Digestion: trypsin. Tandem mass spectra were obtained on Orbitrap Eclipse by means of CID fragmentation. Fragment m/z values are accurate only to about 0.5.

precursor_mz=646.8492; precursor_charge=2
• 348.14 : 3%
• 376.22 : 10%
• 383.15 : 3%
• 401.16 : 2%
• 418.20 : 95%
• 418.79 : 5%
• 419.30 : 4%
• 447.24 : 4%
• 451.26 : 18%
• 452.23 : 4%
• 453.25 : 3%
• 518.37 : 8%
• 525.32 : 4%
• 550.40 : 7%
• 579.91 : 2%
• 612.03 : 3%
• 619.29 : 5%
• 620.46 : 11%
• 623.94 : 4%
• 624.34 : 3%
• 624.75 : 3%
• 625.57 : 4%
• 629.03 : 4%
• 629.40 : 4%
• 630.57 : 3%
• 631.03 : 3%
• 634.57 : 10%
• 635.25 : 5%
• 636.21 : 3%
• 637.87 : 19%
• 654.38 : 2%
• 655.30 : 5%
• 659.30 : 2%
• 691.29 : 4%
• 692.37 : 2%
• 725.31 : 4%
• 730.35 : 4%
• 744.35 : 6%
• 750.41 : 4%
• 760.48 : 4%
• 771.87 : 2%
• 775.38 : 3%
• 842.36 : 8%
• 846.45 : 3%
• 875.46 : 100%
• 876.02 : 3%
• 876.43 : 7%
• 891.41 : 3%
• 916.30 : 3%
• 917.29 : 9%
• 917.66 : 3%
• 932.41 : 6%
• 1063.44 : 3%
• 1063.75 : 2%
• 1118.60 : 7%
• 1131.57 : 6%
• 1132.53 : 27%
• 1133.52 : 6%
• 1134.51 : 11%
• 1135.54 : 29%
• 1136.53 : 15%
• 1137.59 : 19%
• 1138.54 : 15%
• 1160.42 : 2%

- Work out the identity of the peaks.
  418.20: y3, 775.38: y6, 846.45: y7, 917.29: y8, 376.22: b1, 447.24: b2, 518.37: b3, 760.48: b5, 875.46: b6, 932.41: b7, 1118.60: b8, 401.16: y3-NH3, 637.87: prec-H2O^2+

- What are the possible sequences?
  (tmtpro)-AAAELDGWR
Estimated confidence: near certain, 99%